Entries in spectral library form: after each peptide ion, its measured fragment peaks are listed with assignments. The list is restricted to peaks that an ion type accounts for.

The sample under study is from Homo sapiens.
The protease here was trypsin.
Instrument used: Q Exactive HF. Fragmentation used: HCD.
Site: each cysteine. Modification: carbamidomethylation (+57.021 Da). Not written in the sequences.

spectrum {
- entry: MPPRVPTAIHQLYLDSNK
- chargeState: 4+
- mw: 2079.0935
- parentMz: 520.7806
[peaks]
147.113;67 [y1] 201.106;20 [a2] 244.129;37 [y2-NH3] 261.155;97 [y2] 348.189;89 [y3]
463.214;55 [y4] 559.287;61 [y9++] 576.302;56 [y5] 618.005;13 [y16+++] 618.345;20 [y16+++ 13C]
650.355;51 [y17+++] 739.366;100 [y6] 752.914;18 [b13++] 852.448;84 [y7] 858.463;51 [b15-NH3++]
963.496;45 [y8-NH3] 980.504;62 [y8]
}
ID confidence: very high, 99%

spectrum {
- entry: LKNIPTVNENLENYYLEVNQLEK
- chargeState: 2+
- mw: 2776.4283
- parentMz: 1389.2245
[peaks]
242.187;31 [b2] 338.217;5 [b3-H2O] 339.203;8 [b3-NH3] 356.231;48 [b3] 389.238;17 [y3]
441.320;22 [a4] 452.284;7 [b4-NH3] 469.314;40 [b4] 485.231;5 [int. NQLE] 517.298;7 [y4]
541.260;6 [int. PTVNE] 631.344;43 [y5] 713.382;4 [y6-NH3] 730.418;29 [y6] 766.479;7 [b7]
859.455;35 [y7] 894.458;7 [b15-H2O++] 903.471;5 [b15++] 972.534;26 [y8] 1135.608;29 [y9]
1146.567;8 [y19-NH3++] 1155.057;18 [y19++] 1298.657;21 [y10] 1380.201;6 [precursor-H2O++] 1380.687;18 [precursor-NH3++]
1412.700;27 [y11] 1479.770;6 [b13] 1541.737;25 [y12] 1768.870;21 [y14] 1897.913;14 [y15]
1918.996;6 [b16] 2011.957;36 [y16] 2292.126;8 [y19-NH3] 2293.116;15 [y19-NH3 13C] 2309.125;100 [y19]
}
ID confidence: very high, 99%

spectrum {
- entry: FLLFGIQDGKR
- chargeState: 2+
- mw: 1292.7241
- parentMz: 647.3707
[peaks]
101.071;75 [Imm-Q] 120.081;100 [Imm-F] 175.119;29 [y1] 233.165;96 [a2] 261.159;97 [b2]
318.181;9 [int. LFG] 360.235;44 [y3] 374.246;17 [b3] 387.218;5 [y7++] 457.250;4 [y4-H2O]
460.750;15 [y8++] 475.263;26 [y4] 517.291;10 [y9++] 603.324;21 [y5] 716.407;11 [y6]
773.426;57 [y7] 920.494;68 [y8] 1033.580;47 [y9]
}
ID confidence: very high, 99%

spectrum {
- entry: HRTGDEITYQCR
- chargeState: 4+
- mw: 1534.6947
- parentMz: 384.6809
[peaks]
110.071;11 [Imm-H] 131.081;4 [int. TG-CO] 133.043;2 [Imm-C(cam)] 136.076;100 [Imm-Y] 158.092;7 [y1-NH3]
159.078;2 [int. TG] 168.077;2 [y2++] 175.120;17 [y1] 277.141;3 [b2-NH3] 284.136;31 [b5++]
294.167;4 [b2] 318.122;4 [y2-NH3] 335.151;20 [y2] 348.657;42 [b6++] 405.198;11 [b7++]
445.197;3 [y3-H2O] 446.183;20 [y3-NH3] 446.718;8 [b8-H2O++] 463.208;34 [y3] 567.264;23 [b5]
609.245;7 [y4-NH3] 626.273;15 [y4] 668.308;4 [a6] 696.305;45 [b6] 809.388;8 [b7]
}
ID confidence: very high, 99%

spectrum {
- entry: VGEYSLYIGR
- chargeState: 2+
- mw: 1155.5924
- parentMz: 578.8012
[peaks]
84.044;18 [Imm-E-H2O] 86.096;100 [Imm-L/I] 102.055;41 [Imm-E] 112.087;4 [Imm-R-NH3] 129.102;24 [a2]
136.076;37 [Imm-Y] 157.097;55 [b2] 159.077;3 [int. GE-CO] 173.128;7 [int. SL-CO] 175.119;24 [y1]
187.071;26 [int. GE] 201.124;10 [int. SL] 232.140;26 [y2] 249.160;3 [int. LY-CO] 258.145;10 [a3]
265.118;11 [int. EY-CO] 277.154;5 [int. LY] 286.140;36 [b3] 293.112;3 [int. EY] 345.224;23 [y3]
346.176;5 [int. YSL-H2O] 350.134;4 [int. GEY] 364.189;4 [int. YSL] 491.260;4 [y4-NH3] 508.288;50 [y4]
621.370;45 [y5] 708.405;99 [y6] 871.469;71 [y7] 1039.513;6 [y9-H2O] 1057.530;68 [y9]
}
ID confidence: very high, 99%